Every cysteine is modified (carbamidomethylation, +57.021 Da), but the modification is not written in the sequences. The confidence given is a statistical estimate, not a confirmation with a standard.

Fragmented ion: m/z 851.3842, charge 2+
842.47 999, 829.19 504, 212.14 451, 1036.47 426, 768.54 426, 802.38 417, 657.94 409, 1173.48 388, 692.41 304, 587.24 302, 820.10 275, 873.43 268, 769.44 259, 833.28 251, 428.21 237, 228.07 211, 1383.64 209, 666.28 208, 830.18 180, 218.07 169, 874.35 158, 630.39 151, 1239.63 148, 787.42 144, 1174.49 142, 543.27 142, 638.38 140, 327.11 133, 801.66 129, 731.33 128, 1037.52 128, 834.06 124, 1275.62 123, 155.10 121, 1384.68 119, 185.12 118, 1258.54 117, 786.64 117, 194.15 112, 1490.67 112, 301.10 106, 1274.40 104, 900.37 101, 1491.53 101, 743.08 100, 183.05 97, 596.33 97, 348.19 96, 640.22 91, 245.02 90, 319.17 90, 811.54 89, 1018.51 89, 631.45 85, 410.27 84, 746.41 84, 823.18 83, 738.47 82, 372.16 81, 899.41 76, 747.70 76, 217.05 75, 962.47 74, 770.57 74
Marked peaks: y1 155.10 | y2-H2O 194.15 | y2 212.14 | b2 218.07 | b3-H2O 301.10 | b3 319.17 | y3 327.11 | y4-H2O 410.27 | y4 428.21 | y5 543.27 | y11++ 587.24 | y6 630.39 | a6 638.38 | b6 666.28 | y13++ 692.41 | y7 731.33 | y14++ 743.08 | y8 802.38 | b7 829.19 | b7 M+1 830.18 | prec-H2O++ 842.47 | y9 873.43 | y9 M+1 874.35 | b8 900.37 | y10 1036.47 | y10 M+1 1037.52 | y11 1173.48 | y11 M+1 1174.49 | b12 1274.40 | y13 1383.64 | y13 M+1 1384.68 | b14 1490.67 | b14 M+1 1491.53
Peptide matches:
1. GCTPLHYAATSDTDGK(+8) 99%
Modified residues: a heavy SILAC label on K16 | Elemental formula: C64[13C]6H108N18[15N]2O27S | Monoisotopic mass: 1700.7555 Da | Mass error: -1.0 ppm | Share of listed intensity explained: 63% | Cleavages seen: 13 of 15 | Measured neutral mass: 1700.754 Da | Order not fixed by the main ion series: G1-C2, P4-L5

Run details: Taxon: Homo sapiens. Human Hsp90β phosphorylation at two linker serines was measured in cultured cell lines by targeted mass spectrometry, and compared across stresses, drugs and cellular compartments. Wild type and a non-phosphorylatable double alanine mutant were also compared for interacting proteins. The instrument was Orbitrap Fusion. Expect fragment mass errors of up to 0.5 m/z.